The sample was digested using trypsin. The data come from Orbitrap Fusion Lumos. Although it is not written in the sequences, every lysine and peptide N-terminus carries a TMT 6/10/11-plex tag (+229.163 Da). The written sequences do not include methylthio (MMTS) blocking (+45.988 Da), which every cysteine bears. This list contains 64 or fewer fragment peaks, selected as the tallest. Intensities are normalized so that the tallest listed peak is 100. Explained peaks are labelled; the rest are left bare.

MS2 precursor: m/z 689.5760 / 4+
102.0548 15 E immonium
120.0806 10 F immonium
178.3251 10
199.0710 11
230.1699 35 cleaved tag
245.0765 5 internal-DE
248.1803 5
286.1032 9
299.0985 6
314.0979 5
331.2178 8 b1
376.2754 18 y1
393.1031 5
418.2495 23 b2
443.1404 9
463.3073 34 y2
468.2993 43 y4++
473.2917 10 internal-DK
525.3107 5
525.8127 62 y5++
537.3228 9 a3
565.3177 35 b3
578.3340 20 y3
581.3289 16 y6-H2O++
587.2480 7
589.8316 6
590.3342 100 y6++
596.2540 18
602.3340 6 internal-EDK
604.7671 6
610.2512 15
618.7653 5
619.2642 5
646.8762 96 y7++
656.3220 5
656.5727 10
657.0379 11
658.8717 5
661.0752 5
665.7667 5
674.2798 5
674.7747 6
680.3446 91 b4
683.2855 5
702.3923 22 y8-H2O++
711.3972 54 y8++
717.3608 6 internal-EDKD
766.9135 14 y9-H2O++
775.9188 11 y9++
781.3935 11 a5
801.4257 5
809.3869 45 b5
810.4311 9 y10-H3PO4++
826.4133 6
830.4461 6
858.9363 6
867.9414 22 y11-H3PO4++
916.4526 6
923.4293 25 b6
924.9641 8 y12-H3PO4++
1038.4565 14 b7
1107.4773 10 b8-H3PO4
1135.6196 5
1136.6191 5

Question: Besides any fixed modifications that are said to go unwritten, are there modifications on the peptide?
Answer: Yes, report phosphorylation on S8.

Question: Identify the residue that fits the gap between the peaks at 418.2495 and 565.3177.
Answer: The distance between the peaks is 147.0682, which fits the residue mass of phenylalanine (F), 147.0684.

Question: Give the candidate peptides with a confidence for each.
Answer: TSFDENDS(ph)EELEDKDSK
Reliability: 0.99
Alternative assignments: none

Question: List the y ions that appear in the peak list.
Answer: y1, y2, y3, y4, y5, y6, y7, y8 and y9.

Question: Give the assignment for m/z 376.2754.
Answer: That's y1 at m/z 376.2754, in other words the last residue (K), charge 1+.

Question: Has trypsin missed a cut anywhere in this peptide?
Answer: The enzyme failed to cut after K14, giving a count of 1.

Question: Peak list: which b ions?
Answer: b1, b2, b3, b4, b5, b6 and b7.